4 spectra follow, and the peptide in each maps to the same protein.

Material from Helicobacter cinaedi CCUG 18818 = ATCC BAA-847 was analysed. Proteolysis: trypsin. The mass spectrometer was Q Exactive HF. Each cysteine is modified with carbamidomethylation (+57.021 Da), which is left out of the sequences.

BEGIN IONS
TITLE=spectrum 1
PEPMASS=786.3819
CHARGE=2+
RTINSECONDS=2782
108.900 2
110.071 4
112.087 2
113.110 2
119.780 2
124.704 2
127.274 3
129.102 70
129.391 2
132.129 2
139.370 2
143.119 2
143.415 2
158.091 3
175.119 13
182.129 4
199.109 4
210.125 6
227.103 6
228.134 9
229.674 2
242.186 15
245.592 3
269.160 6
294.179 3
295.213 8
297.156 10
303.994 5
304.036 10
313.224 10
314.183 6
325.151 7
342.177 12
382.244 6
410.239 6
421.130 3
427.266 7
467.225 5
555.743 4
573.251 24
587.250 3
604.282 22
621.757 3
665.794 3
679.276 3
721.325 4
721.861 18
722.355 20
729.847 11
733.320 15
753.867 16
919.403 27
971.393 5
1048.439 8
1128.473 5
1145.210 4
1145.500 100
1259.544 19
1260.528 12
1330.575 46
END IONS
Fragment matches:
1145.500 y8
1330.575 y10
919.403 y6
573.251 y8^2+
604.282 y4
1259.544 y9
242.186 b2
733.320 y5
175.119 y1
729.847 y11^2+
313.224 b3
295.213 b3-H2O
1048.439 y7
427.266 b4
227.103 internal PE
314.183 internal KAN
410.239 b4-NH3
1128.473 y8-NH3
467.225 y3
199.109 internal PE-CO
110.071 immonium H
721.325 y11-NH3^2+
587.250 y4-NH3
665.794 y10^2+
158.091 y1-NH3
621.757 y9-NH3^2+
112.087 immonium R-NH3
Candidate sequences:
  LKANPEWEHYER [99%]

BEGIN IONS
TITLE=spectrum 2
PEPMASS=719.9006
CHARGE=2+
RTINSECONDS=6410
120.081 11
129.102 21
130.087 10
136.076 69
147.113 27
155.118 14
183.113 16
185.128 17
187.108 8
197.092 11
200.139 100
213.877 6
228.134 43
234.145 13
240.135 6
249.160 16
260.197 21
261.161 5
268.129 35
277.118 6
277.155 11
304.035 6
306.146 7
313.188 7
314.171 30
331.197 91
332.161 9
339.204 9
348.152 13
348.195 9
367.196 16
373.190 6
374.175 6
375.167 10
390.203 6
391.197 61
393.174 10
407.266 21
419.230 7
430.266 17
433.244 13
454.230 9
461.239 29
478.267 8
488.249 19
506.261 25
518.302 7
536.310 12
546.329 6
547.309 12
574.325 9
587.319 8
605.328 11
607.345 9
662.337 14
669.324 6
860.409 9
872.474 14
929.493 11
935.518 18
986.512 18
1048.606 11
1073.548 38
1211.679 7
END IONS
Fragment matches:
200.139 a2
331.197 y3
136.076 immonium Y
391.197 b3
228.134 b2
314.171 y3-NH3
147.113 y1
129.102 y1-H2O
935.518 y9
430.266 y4
249.160 internal LY-CO
234.145 y2
277.155 internal LY
1048.606 y10
393.174 internal SAAY
130.087 y1-NH3
419.230 internal AAYL
306.146 internal AAY
313.188 y3-H2O
374.175 b3-NH3
373.190 b3-H2O
Candidate sequences:
  NLYISAAYLVPSK [99%]

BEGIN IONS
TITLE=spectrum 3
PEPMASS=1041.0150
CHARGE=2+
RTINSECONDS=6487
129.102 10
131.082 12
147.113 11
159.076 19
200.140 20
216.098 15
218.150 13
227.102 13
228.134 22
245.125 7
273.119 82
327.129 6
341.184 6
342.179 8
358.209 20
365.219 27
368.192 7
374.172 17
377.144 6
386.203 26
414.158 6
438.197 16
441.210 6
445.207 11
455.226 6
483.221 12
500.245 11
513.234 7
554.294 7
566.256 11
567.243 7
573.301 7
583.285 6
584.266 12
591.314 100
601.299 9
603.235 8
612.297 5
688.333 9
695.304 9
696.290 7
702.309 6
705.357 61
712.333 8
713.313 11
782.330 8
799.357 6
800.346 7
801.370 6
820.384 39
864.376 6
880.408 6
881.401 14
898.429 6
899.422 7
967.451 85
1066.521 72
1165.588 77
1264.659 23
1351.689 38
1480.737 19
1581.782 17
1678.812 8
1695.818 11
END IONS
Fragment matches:
591.314 y5
967.451 y8
273.119 b3
1165.588 y10
1066.521 y9
705.357 y6
820.384 y7
1351.689 y12
365.219 y3
386.203 b4
1264.659 y11
228.134 internal NL
358.209 a4
200.140 y2-H2O
159.076 b2
1480.737 y13
1581.782 y14
374.172 internal PEF
216.098 internal NT
227.102 internal PE
218.150 y2
584.266 b6-NH3
483.221 b5-NH3
131.082 a2
1695.818 y15
713.313 b7-NH3
500.245 b5
445.207 internal PEFA
147.113 y1
129.102 y1-H2O
688.333 y6-NH3
601.299 b6
342.179 internal NLN
712.333 b7-H2O
368.192 b4-H2O
800.346 b8-NH3
245.125 a3
573.301 y5-H2O
898.429 b9-H2O
377.144 internal FDN
583.285 b6-H2O
799.357 b8-H2O
327.129 internal DNP
Candidate sequences:
  SANLNTESVVVFDNPEFAK [99%]

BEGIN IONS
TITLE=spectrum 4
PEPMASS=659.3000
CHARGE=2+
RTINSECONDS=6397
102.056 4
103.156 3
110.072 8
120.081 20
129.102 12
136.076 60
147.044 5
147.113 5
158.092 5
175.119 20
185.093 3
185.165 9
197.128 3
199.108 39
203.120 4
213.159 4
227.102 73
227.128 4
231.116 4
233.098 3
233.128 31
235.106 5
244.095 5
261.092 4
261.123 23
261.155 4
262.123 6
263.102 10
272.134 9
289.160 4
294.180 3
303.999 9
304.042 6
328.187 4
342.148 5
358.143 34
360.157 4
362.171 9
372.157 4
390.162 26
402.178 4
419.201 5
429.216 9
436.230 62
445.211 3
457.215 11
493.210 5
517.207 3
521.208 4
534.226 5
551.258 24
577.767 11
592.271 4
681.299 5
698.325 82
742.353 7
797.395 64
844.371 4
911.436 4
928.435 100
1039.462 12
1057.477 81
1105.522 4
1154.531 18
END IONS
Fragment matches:
928.435 y7
698.325 y5
1057.477 y8
227.102 internal PE
797.395 y6
436.230 y3
136.076 immonium Y
199.108 internal PE-CO
358.143 internal PEM
233.128 a2
390.162 b3
551.258 y4
261.123 b2
175.119 y1
120.081 immonium F
1154.531 y9
1039.462 y8-H2O
457.215 internal PEMV
577.767 y9^2+
263.102 internal FD
272.134 y2-NH3
362.171 a3
681.299 y5-NH3
419.201 y3-NH3
534.226 y4-NH3
235.106 internal FD-CO
493.210 a4
342.148 internal EMV-H2O
158.092 y1-NH3
521.208 b4
360.157 internal EMV
261.092 internal EM
289.160 y2
372.157 b3-H2O
231.116 internal MV
102.056 immonium E
203.120 internal MV-CO
Candidate sequences:
  YPEMVFDFNR [99%]

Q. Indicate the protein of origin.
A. Phospholipase D domain protein (HCBAA847_2108, A0AAI8MPJ3).

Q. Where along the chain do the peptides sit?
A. YPEMVFDFNR (172-181), LKANPEWEHYER (268-279), NLYISAAYLVPSK (333-345), SANLNTESVVVFDNPEFAK (441-459).

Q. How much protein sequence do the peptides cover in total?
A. Coverage 10% (54/520 residues).